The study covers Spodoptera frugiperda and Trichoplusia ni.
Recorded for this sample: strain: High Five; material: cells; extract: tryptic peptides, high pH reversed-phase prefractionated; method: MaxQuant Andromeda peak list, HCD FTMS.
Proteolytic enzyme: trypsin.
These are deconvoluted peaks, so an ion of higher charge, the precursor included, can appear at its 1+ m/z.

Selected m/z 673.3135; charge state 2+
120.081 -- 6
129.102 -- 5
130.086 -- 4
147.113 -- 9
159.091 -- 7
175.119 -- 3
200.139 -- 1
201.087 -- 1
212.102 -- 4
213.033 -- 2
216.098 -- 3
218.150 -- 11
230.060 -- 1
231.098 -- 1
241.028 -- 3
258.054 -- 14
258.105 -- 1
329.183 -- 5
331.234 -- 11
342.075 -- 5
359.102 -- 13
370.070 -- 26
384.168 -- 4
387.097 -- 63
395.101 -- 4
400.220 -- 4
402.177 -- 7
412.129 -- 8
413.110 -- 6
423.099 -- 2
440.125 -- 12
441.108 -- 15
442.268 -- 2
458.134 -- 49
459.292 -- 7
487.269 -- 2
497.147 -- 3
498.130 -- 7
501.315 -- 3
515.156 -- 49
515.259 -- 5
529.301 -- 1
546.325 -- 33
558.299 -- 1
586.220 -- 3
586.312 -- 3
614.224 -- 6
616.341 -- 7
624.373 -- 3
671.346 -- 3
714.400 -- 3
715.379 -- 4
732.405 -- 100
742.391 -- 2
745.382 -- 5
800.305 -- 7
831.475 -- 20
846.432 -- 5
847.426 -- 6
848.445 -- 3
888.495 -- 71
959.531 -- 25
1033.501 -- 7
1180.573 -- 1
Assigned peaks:
147.113  y1
218.150  y2
331.234  y3
459.292  y4
546.325  y5
732.405  y6
831.475  y7
888.495  y8
959.531  y9
258.054  b2
387.097  b3
458.134  b4
515.156  b5
614.224  b6
800.305  b7
129.102  y1-18
130.086  y1-17
200.139  y2-18
442.268  y4-17
529.301  y5-17
714.400  y6-18
715.379  y6-17
241.028  b2-17
370.070  b3-17
440.125  b4-18
441.108  b4-17
497.147  b5-18
498.130  b5-17
230.060  a2
359.102  a3
201.087  EA internal
216.098  SQ internal
329.183  SQL internal
384.168  WSQ-18 internal
400.220  SQLA internal
402.177  WSQ internal
515.259  WSQL internal
159.091  Imm-W
Match: C[Carbamidomethyl]N[Ammonia-loss]EAGVWSQLAK
Estimated probability: 0.75